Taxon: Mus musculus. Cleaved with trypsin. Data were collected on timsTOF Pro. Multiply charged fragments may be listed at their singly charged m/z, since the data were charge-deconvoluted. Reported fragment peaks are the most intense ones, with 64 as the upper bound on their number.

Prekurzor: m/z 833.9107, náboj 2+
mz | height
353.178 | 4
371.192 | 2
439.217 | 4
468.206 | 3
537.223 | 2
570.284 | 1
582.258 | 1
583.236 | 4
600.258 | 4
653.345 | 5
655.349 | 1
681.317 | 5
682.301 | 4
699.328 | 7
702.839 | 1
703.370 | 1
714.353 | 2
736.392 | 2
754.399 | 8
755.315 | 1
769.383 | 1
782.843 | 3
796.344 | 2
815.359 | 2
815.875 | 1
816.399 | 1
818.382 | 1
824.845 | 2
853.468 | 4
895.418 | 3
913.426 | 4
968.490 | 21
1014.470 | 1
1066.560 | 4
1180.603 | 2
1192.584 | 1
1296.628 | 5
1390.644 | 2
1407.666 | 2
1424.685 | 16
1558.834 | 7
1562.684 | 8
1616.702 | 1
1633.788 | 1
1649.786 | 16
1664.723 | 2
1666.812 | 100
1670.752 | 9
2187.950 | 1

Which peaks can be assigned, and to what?
y3 at 439.217 | y4 at 653.345 | y5 at 754.399 | y6 at 853.468 | y7 at 968.490 | y10 at 1296.628 | y11 at 1424.685 | y12++ at 769.383 | b3 at 371.192 | b5 at 600.258 | b6 at 699.328 | b8 at 913.426 | b9 at 1014.470 | y5-H2O at 736.392 | y11-NH3 at 1407.666 | b3-H2O at 353.178 | b4-H2O at 468.206 | b5-H2O at 582.258 | b5-NH3 at 583.236 | b6-H2O at 681.317 | b6-NH3 at 682.301 | b7-H2O at 796.344 | b8-H2O at 895.418 | precursor at 1666.812

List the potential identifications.
ELQDNVDVTK[hydroxyisobutyryl]YEK (0.90)

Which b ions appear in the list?
b3, b5, b6, b8 and b9.

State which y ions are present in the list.
y3, y4, y5, y6, y7, y10, y11 and y12.

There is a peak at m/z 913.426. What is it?
The peak at m/z 913.426 is the ion b8, which here means the first 8 residues (ELQDNVDV), charge 1+.

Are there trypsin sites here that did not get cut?
None present.